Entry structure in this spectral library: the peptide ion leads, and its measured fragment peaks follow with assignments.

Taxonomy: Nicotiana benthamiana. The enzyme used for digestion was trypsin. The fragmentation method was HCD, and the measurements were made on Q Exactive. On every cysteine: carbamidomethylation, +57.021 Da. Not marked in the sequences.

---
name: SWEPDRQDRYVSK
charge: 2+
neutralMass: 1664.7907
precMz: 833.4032
peakList:
  - [180.366, 25]
  - [211.240, 26]
  - [219.206, 25]
  - [234.144, 39, "y2"]
  - [246.123, 57, "a2"]
  - [274.118, 85, "b2"]
  - [333.214, 26, "y3"]
  - [403.158, 49, "b3"]
  - [444.406, 34]
  - [450.183, 29]
  - [462.241, 46]
  - [526.284, 203, "y8(2+)"]
  - [568.276, 53]
  - [585.765, 47, "b9(2+)"]
  - [623.810, 36, "y10-NH3(2+)"]
  - [624.304, 34]
  - [632.327, 195, "y10(2+)"]
  - [652.373, 177, "y5"]
  - [667.312, 42]
  - [688.819, 30]
  - [702.831, 61]
  - [716.831, 52, "b11(2+)"]
  - [760.343, 63, "b12(2+)"]
  - [769.353, 999]
  - [789.395, 32]
  - [803.396, 33]
  - [811.379, 50]
  - [812.392, 59]
  - [815.876, 34]
  - [816.381, 66]
  - [824.395, 396, "parent-H2O(2+)"]
  - [824.891, 536, "parent-NH3(2+)"]
  - [1014.424, 167, "b8"]
  - [1246.620, 65, "y10-NH3"]
  - [1251.732, 33]
  - [1415.624, 34, "b11-NH3"]
Probability: 99%

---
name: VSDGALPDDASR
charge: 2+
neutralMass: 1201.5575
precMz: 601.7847
peakList:
  - [155.081, 106]
  - [157.134, 97, "int(AL-CO)"]
  - [159.077, 40, "int(AS)"]
  - [159.113, 100, "a2"]
  - [169.097, 33, "b2-H2O"]
  - [175.119, 109, "y1"]
  - [185.128, 51, "int(AL)"]
  - [187.071, 61, "int(DA)"]
  - [187.107, 75, "b2"]
  - [213.160, 30]
  - [216.097, 41]
  - [227.102, 32]
  - [242.150, 31, "int(GAL)"]
  - [243.135, 37]
  - [244.093, 108, "int(DGA)"]
  - [260.087, 63, "int(SDG)"]
  - [260.196, 51]
  - [284.124, 32, "b3-H2O"]
  - [313.115, 73]
  - [331.124, 150, "int(SDGA)"]
  - [333.188, 83, "y3"]
  - [342.203, 56]
  - [372.224, 35]
  - [387.193, 47, "y7(2+)"]
  - [402.198, 54, "a5"]
  - [412.186, 31, "b5-H2O"]
  - [416.213, 41]
  - [426.199, 53]
  - [430.195, 74, "b5"]
  - [444.211, 74]
  - [448.215, 112, "y4"]
  - [474.242, 53]
  - [493.761, 50]
  - [511.253, 38]
  - [520.249, 32]
  - [522.239, 47]
  - [543.281, 40, "b6"]
  - [546.276, 30]
  - [563.241, 40, "y5"]
  - [574.296, 138]
  - [596.624, 40]
  - [660.295, 999, "y6"]
  - [721.372, 30]
  - [729.389, 47]
  - [730.395, 73]
  - [751.347, 87]
  - [760.362, 42]
  - [773.379, 292, "y7"]
  - [778.399, 38]
  - [844.418, 73, "y8"]
  - [846.402, 46]
  - [847.395, 64]
  - [866.376, 58]
  - [901.440, 153, "y9"]
  - [916.429, 38]
  - [918.464, 147]
  - [932.431, 30]
  - [933.429, 92]
  - [934.429, 151]
  - [986.519, 83]
  - [1016.464, 213, "y10"]
  - [1047.513, 30]
  - [1091.555, 39]
  - [1103.499, 142, "y11"]
Probability: 99%

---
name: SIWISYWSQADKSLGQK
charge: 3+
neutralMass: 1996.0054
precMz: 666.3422
peakList:
  - [159.091, 945, "imm(W)"]
  - [167.055, 69]
  - [170.059, 63]
  - [173.128, 999, "a2"]
  - [175.119, 107]
  - [185.129, 82]
  - [185.164, 256]
  - [187.086, 72]
  - [200.140, 85]
  - [201.123, 250, "b2"]
  - [213.159, 307]
  - [215.138, 68]
  - [223.107, 110, "int(SY-CO)"]
  - [225.043, 77]
  - [228.133, 81]
  - [239.095, 92]
  - [244.165, 101]
  - [251.101, 69, "int(SY)"]
  - [255.149, 103]
  - [272.175, 428, "int(IW-CO)"]
  - [285.009, 82]
  - [299.060, 70]
  - [300.170, 142, "int(IW)"]
  - [326.241, 72]
  - [332.193, 136, "y3"]
  - [355.070, 198]
  - [359.028, 797]
  - [387.202, 201, "b3"]
  - [429.088, 213]
  - [445.276, 61, "y4"]
  - [531.278, 90, "y10(2+)"]
  - [532.307, 75, "y5"]
  - [586.329, 318]
  - [624.322, 186, "y11(2+)"]
  - [660.407, 78, "y6"]
  - [699.386, 163]
  - [700.376, 85]
  - [705.851, 130, "y12(2+)"]
  - [714.391, 108]
  - [715.386, 116]
  - [716.378, 71]
  - [749.368, 544, "y13(2+)"]
  - [775.429, 74, "y7"]
  - [776.413, 68]
  - [777.413, 70]
  - [788.355, 366]
  - [805.910, 227, "y14(2+)"]
  - [813.449, 73]
  - [814.448, 99]
  - [828.401, 76]
  - [846.465, 161, "y8"]
  - [851.382, 148]
  - [898.948, 237, "y15(2+)"]
  - [925.531, 59]
  - [935.425, 200]
  - [974.530, 95, "y9"]
  - [1006.458, 199]
  - [1061.553, 361, "y10"]
  - [1072.602, 63]
  - [1119.539, 186]
  - [1158.700, 100]
  - [1247.634, 183, "y11"]
  - [1497.742, 133, "y13"]
  - [1498.721, 105]
Probability: 99%

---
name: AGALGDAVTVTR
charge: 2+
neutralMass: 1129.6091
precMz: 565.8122
peakList:
  - [155.082, 126]
  - [157.134, 75, "int(AL-CO)"]
  - [158.092, 21, "y1-NH3"]
  - [171.113, 31, "int(LG)"]
  - [175.119, 82, "y1"]
  - [178.053, 21]
  - [183.112, 16, "int(VT-H2O)"]
  - [185.129, 43, "int(AL)"]
  - [187.107, 16]
  - [197.128, 32]
  - [200.103, 326, "b3"]
  - [201.123, 58, "int(VT)"]
  - [203.102, 17]
  - [215.102, 19]
  - [215.139, 21]
  - [219.149, 16]
  - [229.118, 27]
  - [232.139, 18]
  - [242.149, 30, "int(GAL)"]
  - [243.134, 27]
  - [249.123, 26]
  - [257.124, 43]
  - [259.140, 16, "y2-NH3"]
  - [268.164, 29]
  - [276.167, 39, "y2"]
  - [285.192, 117, "a4"]
  - [286.141, 39, "int(LGD)"]
  - [313.187, 39, "b4"]
  - [325.187, 19]
  - [327.112, 31]
  - [342.211, 29]
  - [357.175, 24, "int(ALGD)"]
  - [375.236, 36, "y3"]
  - [428.261, 52]
  - [467.226, 23, "b6-H2O"]
  - [476.286, 170, "y4"]
  - [478.242, 39]
  - [485.238, 21, "b6"]
  - [500.744, 23]
  - [502.277, 90]
  - [504.746, 25]
  - [521.760, 17]
  - [547.275, 37]
  - [556.270, 24, "b7"]
  - [575.351, 140, "y5"]
  - [646.389, 267, "y6"]
  - [660.369, 49]
  - [661.363, 38]
  - [719.383, 32]
  - [735.333, 20]
  - [761.416, 233, "y7"]
  - [770.427, 26]
  - [789.409, 24]
  - [791.409, 27]
  - [792.409, 31]
  - [800.425, 23, "y8-H2O"]
  - [805.420, 71]
  - [818.436, 999, "y8"]
  - [853.449, 21]
  - [883.431, 17]
  - [902.485, 33]
  - [931.522, 182, "y9"]
  - [955.472, 25]
  - [1002.560, 24, "y10"]
Probability: 99%

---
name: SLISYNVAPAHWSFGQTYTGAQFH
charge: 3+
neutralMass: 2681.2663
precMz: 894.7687
peakList:
  - [156.076, 376, "y1"]
  - [173.128, 680, "a2"]
  - [183.149, 242]
  - [201.123, 780, "b2"]
  - [211.143, 144]
  - [228.133, 182]
  - [260.105, 311]
  - [276.154, 144]
  - [303.144, 217, "y2"]
  - [314.206, 180, "b3"]
  - [423.222, 276]
  - [559.263, 180, "y5"]
  - [586.331, 354]
  - [658.289, 145]
  - [660.314, 209, "y6"]
  - [703.361, 221]
  - [712.362, 162]
  - [714.391, 232]
  - [740.874, 424]
  - [765.373, 166]
  - [813.443, 147]
  - [816.454, 195]
  - [823.375, 235, "y7"]
  - [833.403, 225]
  - [833.887, 244, "y14(2+)"]
  - [841.910, 999]
  - [878.450, 250]
  - [917.918, 284, "y16(2+)"]
  - [918.420, 393, "y16(2+) iso1"]
  - [923.468, 214]
  - [924.437, 208, "y8"]
  - [953.436, 284, "y17(2+)"]
  - [953.937, 371, "y17(2+) iso1"]
  - [988.977, 185]
  - [1005.492, 150]
  - [1025.529, 245]
  - [1026.531, 288]
  - [1027.514, 156]
  - [1053.001, 147]
  - [1059.993, 154, "y19(2+)"]
  - [1060.492, 221, "y19(2+) iso1"]
  - [1062.495, 207, "b19(2+)"]
  - [1070.999, 622]
  - [1076.544, 172]
  - [1100.537, 155]
  - [1101.522, 153]
  - [1109.507, 195, "y10"]
  - [1110.515, 240, "y10 iso1"]
  - [1112.554, 202]
  - [1135.025, 167]
  - [1136.062, 236]
  - [1141.528, 146, "y20(2+)"]
  - [1142.010, 190]
  - [1142.532, 161]
  - [1147.512, 210]
  - [1185.040, 304, "y21(2+)"]
  - [1227.586, 207]
  - [1260.590, 152]
  - [1289.606, 525, "y23-NH3(2+)"]
  - [1343.600, 284, "y12"]
  - [1402.684, 151]
  - [1481.743, 180]
  - [1529.689, 237, "y13"]
  - [1834.821, 198, "y16"]
Probability: 90%